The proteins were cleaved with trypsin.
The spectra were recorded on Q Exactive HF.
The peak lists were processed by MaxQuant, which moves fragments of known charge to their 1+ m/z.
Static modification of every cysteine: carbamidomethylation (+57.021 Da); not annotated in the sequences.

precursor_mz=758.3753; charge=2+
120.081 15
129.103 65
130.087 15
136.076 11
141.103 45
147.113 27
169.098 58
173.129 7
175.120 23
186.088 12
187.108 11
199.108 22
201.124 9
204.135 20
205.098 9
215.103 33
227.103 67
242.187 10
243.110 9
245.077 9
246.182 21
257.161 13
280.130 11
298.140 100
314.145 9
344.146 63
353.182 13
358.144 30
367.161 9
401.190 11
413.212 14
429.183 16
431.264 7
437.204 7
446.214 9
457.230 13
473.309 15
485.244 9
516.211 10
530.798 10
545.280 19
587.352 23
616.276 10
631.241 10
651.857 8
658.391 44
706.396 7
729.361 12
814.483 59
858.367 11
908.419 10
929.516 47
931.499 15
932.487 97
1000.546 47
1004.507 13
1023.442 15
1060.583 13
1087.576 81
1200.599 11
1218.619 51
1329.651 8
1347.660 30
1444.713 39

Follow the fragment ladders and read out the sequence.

Precursor m/z 758.3753 at 2+ works out to 1514.736 Da neutral mass.

Starting from water plus a proton (19.018), the y series reads from the C-terminus:
y1 147.113: +128.095 = K
y2 246.182: +99.069 = V
y4 473.309: +227.127 = a gap that may be A + R, or L/I + N, or Q + V (this step gives no order)
y5 587.352: +114.043 = N
y6 658.391: +71.039 = A
y? 814.483: +156.092 = a gap that may be R, or G + V (this step gives no order)
y? 929.516: +115.033 = D
y? 1000.546: +71.030 = A
y? 1087.576: +87.030 = S
y? 1218.619: +131.043 = M
y? 1347.660: +129.041 = E
y? 1444.713: +97.053 = P
How far from the last y ion to MH+? 71.03 = A

Take a proton (1.007) as the start and read the b series from the N-terminus:
b2 169.098: +168.091 = a gap that may be A + P (this step gives no order)
b3 298.140: +129.042 = E
b4 429.183: +131.043 = M
b5 516.211: +87.028 = S
b? 858.367: +342.156 = a gap of unknown composition

What the steps support is APEMSAD<156.092>AN<227.127>VK; they leave the rest open.

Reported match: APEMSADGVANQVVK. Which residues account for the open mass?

156.092: GV, 156.090 by calculation
227.127: QV, 227.127 by calculation
Its calculated mass is 1514.740 Da, and the precursor gives 1514.736.

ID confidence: 0.99
Ions assigned:
| m/z | ion |
|---|---|
| 129.103 | y(1)-H2O |
| 130.087 | y(1)-NH3 |
| 141.103 | a(2) |
| 147.113 | y(1) |
| 169.098 | b(2) |
| 186.088 | int(AN) |
| 199.108 | int(PE-CO) |
| 227.103 | int(PE) |
| 243.110 | int(NQ) |
| 246.182 | y(2) |
| 280.130 | b(3)-H2O |
| 298.140 | b(3) |
| 314.145 | int(ANQ) |
| 358.144 | int(PEM) |
| 413.212 | int(VANQ) |
| 429.183 | b(4) |
| 473.309 | y(4) |
| 516.211 | b(5) |
| 587.352 | y(5) |
| 631.241 | int(PEMSAD) |
| 658.391 | y(6) |
| 814.483 | y(8) |
| 858.367 | b(9) |
| 929.516 | y(9) |
| 1000.546 | y(10) |
| 1087.576 | y(11) |
| 1200.599 | y(12)-H2O |
| 1218.619 | y(12) |
| 1329.651 | y(13)-H2O |
| 1347.660 | y(13) |
| 1444.713 | y(14) |